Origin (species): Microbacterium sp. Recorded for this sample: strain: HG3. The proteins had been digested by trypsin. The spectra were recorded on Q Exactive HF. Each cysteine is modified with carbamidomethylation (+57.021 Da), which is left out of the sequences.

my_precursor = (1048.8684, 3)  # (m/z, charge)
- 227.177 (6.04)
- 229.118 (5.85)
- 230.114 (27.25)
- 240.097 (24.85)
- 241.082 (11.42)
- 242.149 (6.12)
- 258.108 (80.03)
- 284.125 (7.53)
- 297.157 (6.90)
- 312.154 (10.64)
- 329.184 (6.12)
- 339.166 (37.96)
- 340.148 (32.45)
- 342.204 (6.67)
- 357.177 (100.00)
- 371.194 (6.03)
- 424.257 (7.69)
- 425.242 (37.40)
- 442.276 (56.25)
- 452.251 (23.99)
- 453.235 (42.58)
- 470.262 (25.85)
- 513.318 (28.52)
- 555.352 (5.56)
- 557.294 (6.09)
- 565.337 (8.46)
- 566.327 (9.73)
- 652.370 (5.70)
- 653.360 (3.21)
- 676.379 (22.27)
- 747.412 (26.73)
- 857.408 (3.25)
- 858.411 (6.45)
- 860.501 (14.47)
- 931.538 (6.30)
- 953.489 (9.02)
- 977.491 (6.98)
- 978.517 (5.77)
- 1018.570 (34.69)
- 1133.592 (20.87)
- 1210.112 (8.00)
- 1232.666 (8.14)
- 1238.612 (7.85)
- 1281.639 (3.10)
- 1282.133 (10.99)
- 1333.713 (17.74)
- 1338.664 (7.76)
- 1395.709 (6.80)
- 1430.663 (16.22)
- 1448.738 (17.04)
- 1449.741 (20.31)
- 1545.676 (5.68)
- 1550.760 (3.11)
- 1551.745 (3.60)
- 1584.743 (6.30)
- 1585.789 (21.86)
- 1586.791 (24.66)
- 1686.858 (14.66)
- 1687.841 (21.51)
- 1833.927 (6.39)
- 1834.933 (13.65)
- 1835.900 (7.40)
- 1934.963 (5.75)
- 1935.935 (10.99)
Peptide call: QEVILSGPGESLTFTHDTVDSALAYAPGIR
Confidence: 0.99
Runners-up: nothing close
Calculated monoisotopic mass: 3143.5775 Da | Mass error: +1.9 ppm | Intensity explained: 77% | Order not fixed by the main ion series: Q1-E2, S6-L12, P27-R30
Peak assignments:
int IL: 227.177
int EV: 229.118
a2: 230.114
b2-H2O: 240.097
b2-NH3: 241.082
b2: 258.108
int PGE: 284.125
a3: 329.184
b3-H2O: 339.166
b3-NH3: 340.148
int EVI: 342.204
b3: 357.177
y4: 442.276
b4-H2O: 452.251
b4-NH3: 453.235
b4: 470.262
y5: 513.318
b5-H2O: 565.337
b6-H2O: 652.370
y6: 676.379
y7: 747.412
y8: 860.501
y9: 931.538
y10: 1018.570
y11: 1133.592
y12: 1232.666
y25++: 1281.639
y13: 1333.713
y14: 1448.738
y14 iso1: 1449.741
y15: 1585.789
y15 iso1: 1586.791
y16: 1686.858
y17: 1833.927
y17 iso1: 1834.933
y18: 1934.963